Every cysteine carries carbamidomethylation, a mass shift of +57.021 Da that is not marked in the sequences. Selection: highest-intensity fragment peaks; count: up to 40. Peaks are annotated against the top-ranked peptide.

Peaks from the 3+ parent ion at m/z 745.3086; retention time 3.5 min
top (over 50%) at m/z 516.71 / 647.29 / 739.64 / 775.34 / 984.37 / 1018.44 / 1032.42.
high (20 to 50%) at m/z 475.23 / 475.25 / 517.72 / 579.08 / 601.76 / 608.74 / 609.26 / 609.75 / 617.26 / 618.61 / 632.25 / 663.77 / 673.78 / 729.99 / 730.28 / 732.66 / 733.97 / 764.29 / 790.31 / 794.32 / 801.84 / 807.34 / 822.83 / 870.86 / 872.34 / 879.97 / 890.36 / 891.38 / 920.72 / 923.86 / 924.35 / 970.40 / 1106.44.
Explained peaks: 475.25 y5, 647.29 y7 +GN[+0.9840], 775.34 y8 +Q, 890.36 y9 +D, 1018.44 y10 +Q, 601.76 y12++ +PS, 801.84 y16++, 632.25 b6, 790.31 b8 +GT, 1032.42 b10 +QN, 516.71 b10++, 608.74 b12++ +PS, 730.28 b14++ +QD, 794.32 b15++ +Q, 822.83 b16++ +G, 923.86 b18++ +N[+0.9840]S, 663.77 b13-H2O++, 739.64 precursor-NH3+++
Peptide call: GGQDHHGTQNPSQDQGN[+0.9840]SPSGK
Confidence in the match: 90%
Also possible: -
Modified residues: deamidation on N17 | Elemental formula: C87H132N32O38 | Bonds covered: 10 of 21

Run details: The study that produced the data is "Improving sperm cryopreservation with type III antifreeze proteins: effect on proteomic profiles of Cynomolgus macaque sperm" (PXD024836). Sample details: organism: Macaca fascicularis; material: sperm. For digestion, trypsin was used. Instrument of acquisition: timsTOF Pro.